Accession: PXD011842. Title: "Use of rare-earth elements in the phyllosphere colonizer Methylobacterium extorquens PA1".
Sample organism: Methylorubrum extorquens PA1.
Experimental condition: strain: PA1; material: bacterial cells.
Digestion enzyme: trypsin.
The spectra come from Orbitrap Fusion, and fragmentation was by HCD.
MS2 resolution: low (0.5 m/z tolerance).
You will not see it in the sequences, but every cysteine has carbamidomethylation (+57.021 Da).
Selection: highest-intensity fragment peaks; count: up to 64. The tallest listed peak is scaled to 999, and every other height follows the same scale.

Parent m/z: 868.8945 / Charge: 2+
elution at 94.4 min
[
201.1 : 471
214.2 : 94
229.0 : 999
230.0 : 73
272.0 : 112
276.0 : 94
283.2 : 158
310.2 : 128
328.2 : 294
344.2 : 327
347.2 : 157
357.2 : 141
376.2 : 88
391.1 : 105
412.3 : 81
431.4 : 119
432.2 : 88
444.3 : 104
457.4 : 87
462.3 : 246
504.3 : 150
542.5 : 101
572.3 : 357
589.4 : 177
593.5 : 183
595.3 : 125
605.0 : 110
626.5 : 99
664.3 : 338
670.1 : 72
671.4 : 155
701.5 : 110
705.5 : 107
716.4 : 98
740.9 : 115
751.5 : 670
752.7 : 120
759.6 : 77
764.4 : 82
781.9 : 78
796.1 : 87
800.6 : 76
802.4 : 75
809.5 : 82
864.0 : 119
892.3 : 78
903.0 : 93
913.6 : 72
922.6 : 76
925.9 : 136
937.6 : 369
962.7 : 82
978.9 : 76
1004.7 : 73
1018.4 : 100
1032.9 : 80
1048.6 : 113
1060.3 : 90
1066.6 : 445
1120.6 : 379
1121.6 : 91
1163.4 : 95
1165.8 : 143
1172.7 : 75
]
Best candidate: DLVEDVEWSAMDATR
Estimated confidence: 99%
PTMs: none; Elemental formula: C73H113N19O28S; Theoretical neutral mass: 1735.7723 Da; Mass error: +1.2 ppm; Intensity explained: 54%; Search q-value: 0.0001; Organism: Methylorubrum extorquens; Observed mass: 1735.774 Da; Order not fixed by the main ion series: D1-L2, A13-R15
Annotation:
- 201.1: a2+
- 229.0: b2+
- 310.2: b3-H2O+
- 328.2: b3+
- 347.2: y3+
- 376.2: y7++
- 444.3: y4-H2O+
- 457.4: b4+
- 462.3: y4+
- 572.3: b5+
- 593.5: y5+
- 664.3: y6+
- 671.4: b6+
- 705.5: y12++
- 751.5: y7+
- 800.6: b7+
- 802.4: y14-H2O++
- 937.6: y8+
- 1048.6: y9-H2O+
- 1066.6: y9+
- 1165.8: y10+